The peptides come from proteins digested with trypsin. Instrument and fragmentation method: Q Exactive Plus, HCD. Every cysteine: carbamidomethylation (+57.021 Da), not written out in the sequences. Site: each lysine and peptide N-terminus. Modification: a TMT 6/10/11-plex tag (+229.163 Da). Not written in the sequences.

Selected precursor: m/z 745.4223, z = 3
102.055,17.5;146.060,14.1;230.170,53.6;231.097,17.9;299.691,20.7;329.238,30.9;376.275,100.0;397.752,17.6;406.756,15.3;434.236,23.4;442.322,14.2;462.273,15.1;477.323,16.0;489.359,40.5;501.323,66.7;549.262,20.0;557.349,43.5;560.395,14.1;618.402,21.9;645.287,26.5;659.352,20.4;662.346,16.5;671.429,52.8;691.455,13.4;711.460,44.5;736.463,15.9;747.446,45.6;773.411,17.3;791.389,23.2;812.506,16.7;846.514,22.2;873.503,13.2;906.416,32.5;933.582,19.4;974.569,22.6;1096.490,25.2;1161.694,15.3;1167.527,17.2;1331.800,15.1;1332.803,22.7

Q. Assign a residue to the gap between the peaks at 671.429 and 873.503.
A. Gap: 202.074 | Match: tryptophan (W) with oxidation | Residue mass: 202.074

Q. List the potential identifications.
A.
* GAVTLW(+15.99)TSAQGAVEELK, 90%

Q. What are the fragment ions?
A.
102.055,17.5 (Imm-E);146.060,14.1 (?);230.170,53.6 (tag ion);231.097,17.9 (?);299.691,20.7 (?);329.238,30.9 (?);376.275,100.0 (y1);397.752,17.6 (?);406.756,15.3 (?);434.236,23.4 (?);442.322,14.2 (?);462.273,15.1 (?);477.323,16.0 (?);489.359,40.5 (y2);501.323,66.7 (?);549.262,20.0 (?);557.349,43.5 (?);560.395,14.1 (?);618.402,21.9 (y3);645.287,26.5 (?);659.352,20.4 (?);662.346,16.5 (?);671.429,52.8 (b5);691.455,13.4 (?);711.460,44.5 (?);736.463,15.9 (?);747.446,45.6 (y4);773.411,17.3 (y12-H2O++);791.389,23.2 (?);812.506,16.7 (?);846.514,22.2 (y5);873.503,13.2 (b6);906.416,32.5 (?);933.582,19.4 (?);974.569,22.6 (?);1096.490,25.2 (?);1161.694,15.3 (?);1167.527,17.2 (?);1331.800,15.1 (?);1332.803,22.7 (?)

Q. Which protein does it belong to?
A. YtxH domain-containing protein (DQK91_01185, A0A6P1ZMK9), residues 87 to 103.

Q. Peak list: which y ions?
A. y1, y2, y3, y4 and y5.

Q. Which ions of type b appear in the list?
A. b5 and b6.

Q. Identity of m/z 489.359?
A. Peak m/z 489.359 -> y2: the last 2 residues (LK), charge 1+.